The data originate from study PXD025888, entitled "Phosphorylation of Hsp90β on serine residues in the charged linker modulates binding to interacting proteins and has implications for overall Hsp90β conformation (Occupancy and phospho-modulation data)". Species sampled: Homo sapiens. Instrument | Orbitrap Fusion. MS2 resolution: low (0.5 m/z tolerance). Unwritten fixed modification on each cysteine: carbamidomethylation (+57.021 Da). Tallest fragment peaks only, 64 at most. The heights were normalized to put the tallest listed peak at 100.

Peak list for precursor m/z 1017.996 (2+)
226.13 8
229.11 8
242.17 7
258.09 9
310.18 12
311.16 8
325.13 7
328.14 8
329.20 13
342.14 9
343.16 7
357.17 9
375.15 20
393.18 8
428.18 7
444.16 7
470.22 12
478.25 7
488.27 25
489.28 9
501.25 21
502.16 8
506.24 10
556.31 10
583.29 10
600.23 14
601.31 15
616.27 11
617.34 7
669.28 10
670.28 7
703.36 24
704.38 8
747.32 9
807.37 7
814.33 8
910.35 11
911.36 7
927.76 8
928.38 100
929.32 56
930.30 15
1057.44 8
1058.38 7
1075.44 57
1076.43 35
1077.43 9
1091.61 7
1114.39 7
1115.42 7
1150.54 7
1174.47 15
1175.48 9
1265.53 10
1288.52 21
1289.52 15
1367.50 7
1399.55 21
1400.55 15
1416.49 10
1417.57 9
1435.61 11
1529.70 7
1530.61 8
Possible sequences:
  IGSFTIQNVFPQSDGDSSK(+8.01) [0.99]
PTMs: a heavy SILAC label on K19
Monoisotopic mass: 2033.9785 Da
Share of listed intensity explained: 67%
Protein: Heat shock 70 kDa protein 4L (HSPA4L, O95757)
Residues: 459-477
Taxon: Homo sapiens
Measured neutral mass: 2033.977 Da
Residues the ladder does not order: I1-S3, F4-T5, P11-Q12, S18-K19
Peak identities:
y2: 242.17
b3: 258.09
y3: 329.20
y4: 444.16
a5: 478.25
b5-H2O: 488.27
b5-H2O isotope: 489.28
y5: 501.25
y5 isotope: 502.16
b5: 506.24
b6-H2O: 601.31
y6: 616.27
y7: 703.36
y7 isotope: 704.38
b7: 747.32
y8-NH3: 814.33
y9-H2O: 910.35
y9: 928.38
y9 isotope: 929.32
y10-H2O: 1057.44
y10: 1075.44
y10 isotope: 1076.43
y11: 1174.47
y11 isotope: 1175.48
y12: 1288.52
y12 isotope: 1289.52
y13-NH3: 1399.55
y13-NH3 isotope: 1400.55
y13: 1416.49
y13 isotope: 1417.57
y14: 1529.70
y14 isotope: 1530.61